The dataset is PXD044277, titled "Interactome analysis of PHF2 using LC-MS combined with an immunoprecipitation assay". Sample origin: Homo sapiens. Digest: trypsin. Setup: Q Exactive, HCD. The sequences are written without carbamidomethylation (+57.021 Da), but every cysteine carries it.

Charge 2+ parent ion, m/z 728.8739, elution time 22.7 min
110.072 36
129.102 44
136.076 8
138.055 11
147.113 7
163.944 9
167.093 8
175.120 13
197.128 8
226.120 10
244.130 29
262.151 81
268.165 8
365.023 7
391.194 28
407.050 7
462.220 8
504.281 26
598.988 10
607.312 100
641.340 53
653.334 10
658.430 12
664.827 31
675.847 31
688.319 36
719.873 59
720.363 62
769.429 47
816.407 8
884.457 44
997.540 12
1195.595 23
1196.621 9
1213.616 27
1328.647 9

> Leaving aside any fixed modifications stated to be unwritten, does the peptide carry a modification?
Modifications to report: none.

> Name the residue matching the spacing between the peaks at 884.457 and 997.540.
Gap of 113.083 observed, consistent with residue mass 113.084 for leucine or isoleucine (L/I).

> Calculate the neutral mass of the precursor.
Neutral mass: 1455.733 Da; formula: (m/z − 1.00728) × 2.

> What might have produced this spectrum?
KDSELDKHLESR (prob. 0.99)

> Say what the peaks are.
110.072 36 immonium H
129.102 44 ?
136.076 8 ?
138.055 11 ?
147.113 7 ?
163.944 9 ?
167.093 8 ?
175.120 13 y1
197.128 8 ?
226.120 10 b2-H2O
244.130 29 b2
262.151 81 y2
268.165 8 ?
365.023 7 ?
391.194 28 y3
407.050 7 ?
462.220 8 ?
504.281 26 y4
598.988 10 ?
607.312 100 y10^2+
641.340 53 y5
653.334 10 ?
658.430 12 ?
664.827 31 y11^2+
675.847 31 ?
688.319 36 b6
719.873 59 precursor-H2O^2+
720.363 62 precursor-NH3^2+
769.429 47 y6
816.407 8 b7
884.457 44 y7
997.540 12 y8
1195.595 23 b10
1196.621 9 ?
1213.616 27 y10
1328.647 9 y11

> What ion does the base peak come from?
The annotation at m/z 607.312 is y10^2+, which stands for the last 10 residues (SELDKHLESR), charge 2+.

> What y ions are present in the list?
y1, y2, y3, y4, y5, y6, y7, y8, y10 and y11.